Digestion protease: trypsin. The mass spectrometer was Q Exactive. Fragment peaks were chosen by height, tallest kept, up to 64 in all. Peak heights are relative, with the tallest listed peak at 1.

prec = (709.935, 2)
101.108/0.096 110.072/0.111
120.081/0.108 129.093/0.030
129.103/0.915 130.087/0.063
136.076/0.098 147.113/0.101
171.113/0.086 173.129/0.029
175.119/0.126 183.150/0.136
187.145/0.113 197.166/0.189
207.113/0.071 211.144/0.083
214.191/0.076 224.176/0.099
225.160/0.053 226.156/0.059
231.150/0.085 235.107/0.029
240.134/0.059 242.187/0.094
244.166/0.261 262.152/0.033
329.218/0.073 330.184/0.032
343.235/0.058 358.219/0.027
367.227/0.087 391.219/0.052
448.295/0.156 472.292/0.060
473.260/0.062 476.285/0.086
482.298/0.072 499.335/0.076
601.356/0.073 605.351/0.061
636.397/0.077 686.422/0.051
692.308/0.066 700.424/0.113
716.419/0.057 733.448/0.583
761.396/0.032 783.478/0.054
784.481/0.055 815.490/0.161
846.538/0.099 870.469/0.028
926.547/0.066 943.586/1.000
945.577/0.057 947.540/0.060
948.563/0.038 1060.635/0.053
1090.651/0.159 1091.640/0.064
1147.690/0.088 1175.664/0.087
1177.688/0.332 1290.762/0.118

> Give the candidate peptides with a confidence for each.
KLSFPLPHRVPK - almost certain

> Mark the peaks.
101.108 [a1] | 110.072 [immonium H] | 120.081 [immonium F] | 129.103 [y1-H2O] | 130.087 [y1-NH3] | 147.113 [y1] | 183.150 [internal PL-CO] | 207.113 [internal SF-CO] | 211.144 [internal PL] | 214.191 [a2] | 224.176 [b2-H2O] | 225.160 [b2-NH3] | 226.156 [y2-H2O] | 235.107 [internal SF] | 242.187 [b2] | 244.166 [y2] | 329.218 [b3] | 343.235 [y3] | 367.227 [y6++] | 391.219 [internal PHR] | 448.295 [a4] | 472.292 [y8++] | 476.285 [b4] | 499.335 [y4] | 601.356 [internal PLPHR] | 636.397 [y5] | 686.422 [b6] | 700.424 [internal PLPHRV] | 716.419 [y6-NH3] | 733.448 [y6] | 783.478 [b7] | 784.481 [b7 isotope] | 846.538 [y7] | 943.586 [y8] | 1090.651 [y9] | 1177.688 [y10] | 1290.762 [y11]